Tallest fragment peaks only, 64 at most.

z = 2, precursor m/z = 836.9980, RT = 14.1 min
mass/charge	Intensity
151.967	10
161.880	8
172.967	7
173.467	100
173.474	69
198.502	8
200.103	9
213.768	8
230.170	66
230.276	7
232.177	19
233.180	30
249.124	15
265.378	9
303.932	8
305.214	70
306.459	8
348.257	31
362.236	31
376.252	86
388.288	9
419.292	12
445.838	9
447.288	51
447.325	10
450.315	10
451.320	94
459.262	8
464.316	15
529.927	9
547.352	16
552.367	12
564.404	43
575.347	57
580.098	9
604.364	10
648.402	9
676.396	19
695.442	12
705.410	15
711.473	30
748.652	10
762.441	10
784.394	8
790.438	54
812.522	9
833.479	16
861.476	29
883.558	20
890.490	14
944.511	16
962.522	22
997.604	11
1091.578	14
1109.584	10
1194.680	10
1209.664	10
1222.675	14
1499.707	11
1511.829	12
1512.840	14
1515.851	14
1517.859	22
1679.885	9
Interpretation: [iTRAQ8plex]-AAQTNATFLK[iTRAQ8plex] (99%)
Chemical formula: C61[13C]14H125N19[15N]2O21
Calculated mass: 1671.9769 Da
Explained intensity: 55%
From protein: 26S proteasome regulatory subunit 6A (RPT5, P33297)
Taxon: Saccharomyces cerevisiae
Precursor neutral mass: 1671.981 Da
Peptide ends: one end was not made by the enzyme
Marked peaks:
200.103: AQ internal
249.124: TF internal
305.214: cleaved tag
348.257: a1+
376.252: b1+
419.292: a2+
447.288: b2+
451.320: y1+
547.352: a3+
564.404: y2+
575.347: b3+
648.402: a4+
676.396: b4+
711.473: y3+
762.441: a5+
790.438: b5+
812.522: y4+
833.479: a6+
861.476: b6+
883.558: y5+
944.511: b7-H2O+
962.522: b7+
997.604: y6+
1091.578: b8-H2O+
1109.584: b8+
1194.680: a9+
1222.675: b9+

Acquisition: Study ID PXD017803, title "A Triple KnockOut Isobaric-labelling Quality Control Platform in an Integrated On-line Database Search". Taxon: Saccharomyces cerevisiae. enzyme=trypsin. Fragmentation: HCD.